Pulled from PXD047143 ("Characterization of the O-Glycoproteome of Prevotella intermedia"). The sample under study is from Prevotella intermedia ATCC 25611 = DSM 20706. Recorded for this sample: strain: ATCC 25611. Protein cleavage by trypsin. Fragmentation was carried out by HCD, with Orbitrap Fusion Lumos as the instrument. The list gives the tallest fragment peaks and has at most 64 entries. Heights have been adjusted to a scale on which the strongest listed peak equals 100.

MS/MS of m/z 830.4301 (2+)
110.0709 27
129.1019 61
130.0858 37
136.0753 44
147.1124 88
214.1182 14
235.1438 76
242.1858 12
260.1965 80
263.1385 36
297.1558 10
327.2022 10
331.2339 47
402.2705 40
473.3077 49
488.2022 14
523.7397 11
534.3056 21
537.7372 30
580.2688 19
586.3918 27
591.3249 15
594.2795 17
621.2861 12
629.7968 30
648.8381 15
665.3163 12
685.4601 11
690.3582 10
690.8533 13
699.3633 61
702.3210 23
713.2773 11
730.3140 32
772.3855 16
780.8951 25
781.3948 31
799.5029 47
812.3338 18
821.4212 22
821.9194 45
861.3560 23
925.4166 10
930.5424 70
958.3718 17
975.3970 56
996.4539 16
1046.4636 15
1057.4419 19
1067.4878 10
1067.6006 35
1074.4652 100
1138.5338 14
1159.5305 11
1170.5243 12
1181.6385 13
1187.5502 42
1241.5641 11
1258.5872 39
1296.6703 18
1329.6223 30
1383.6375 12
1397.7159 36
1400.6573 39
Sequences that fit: {"VYTDNHMNVIAAALK": "99%"}
Formula: C73H118N20O22S; Calculated mass: 1658.8450 Da; Mass error: +0.4 ppm; Explained intensity: 93%; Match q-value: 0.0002; Observed mass: 1658.846 Da
Identified fragments: imm H (110.0709), y1-H2O (129.1019), y1-NH3 (130.0858), imm Y (136.0753), y1 (147.1124), int. NV (214.1182), a2 (235.1438), y2-H2O (242.1858), y2 (260.1965), b2 (263.1385), int. NVI (327.2022), y3 (331.2339), y4 (402.2705), y5 (473.3077), b8²⁺ (488.2022), y10²⁺ (534.3056), b9²⁺ (537.7372), y6 (586.3918), y11²⁺ (591.3249), b10²⁺ (594.2795), b11-NH3²⁺ (621.2861), b11²⁺ (629.7968), y12²⁺ (648.8381), b12²⁺ (665.3163), y7 (685.4601), y13-H2O²⁺ (690.3582), y13-NH3²⁺ (690.8533), y13²⁺ (699.3633), a6 (702.3210), b6 (730.3140), y14-NH3²⁺ (772.3855), y14²⁺ (780.8951), y14²⁺+i (781.3948), y8 (799.5029), prec-H2O²⁺ (821.4212), prec-NH3²⁺ (821.9194), b7 (861.3560), y9 (930.5424), b8-NH3 (958.3718), b8 (975.3970), a9 (1046.4636), b9-NH3 (1057.4419), y10 (1067.6006), b9 (1074.4652), b10-NH3 (1170.5243), y11 (1181.6385), b10 (1187.5502), b11-NH3 (1241.5641), b11 (1258.5872), y12 (1296.6703), b12 (1329.6223), b13-NH3 (1383.6375), y13 (1397.7159), b13 (1400.6573)